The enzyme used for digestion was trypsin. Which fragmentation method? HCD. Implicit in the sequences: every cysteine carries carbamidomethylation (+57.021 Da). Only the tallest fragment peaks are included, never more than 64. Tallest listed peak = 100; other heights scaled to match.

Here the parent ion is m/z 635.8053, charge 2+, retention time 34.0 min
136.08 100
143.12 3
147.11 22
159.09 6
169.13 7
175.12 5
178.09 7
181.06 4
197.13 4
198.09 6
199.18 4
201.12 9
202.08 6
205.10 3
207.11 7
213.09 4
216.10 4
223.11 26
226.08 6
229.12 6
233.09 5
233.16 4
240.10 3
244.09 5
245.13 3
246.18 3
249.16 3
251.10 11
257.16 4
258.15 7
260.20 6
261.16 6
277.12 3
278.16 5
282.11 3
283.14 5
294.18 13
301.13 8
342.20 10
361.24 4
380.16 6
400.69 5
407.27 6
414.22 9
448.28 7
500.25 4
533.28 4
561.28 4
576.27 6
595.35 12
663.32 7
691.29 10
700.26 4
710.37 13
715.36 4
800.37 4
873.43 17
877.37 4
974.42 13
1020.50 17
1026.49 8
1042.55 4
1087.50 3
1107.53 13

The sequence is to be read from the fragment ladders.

With m/z 635.8053 and charge 2+, the precursor has a neutral mass of 1269.596 Da.

y ions in order from the C-terminus, measured from water plus a proton (19.018):
y1 147.11: +128.09 = K
y2 260.20: +113.09 = L/I
y3 361.24: +101.04 = T
y4 448.28: +87.04 = S
y5 595.35: +147.07 = F
y6 710.37: +115.02 = D
y7 873.43: +163.06 = Y
y8 1020.50: +147.07 = F
y9 1107.53: +87.03 = S
MH+ - last y ion: 163.07 = Y

Matched to YSFYDFSTLK, 1269.592 Da calc. The mass differences alone cannot distinguish L from I.

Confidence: 99%
Annotated peaks:
147.11 → y1
260.20 → y2
361.24 → y3
448.28 → y4
595.35 → y5
710.37 → y6
873.43 → y7
1020.50 → y8
1107.53 → y9
251.10 → b2
233.09 → b2-18
380.16 → b3-18
223.11 → a2
136.08 → imm Y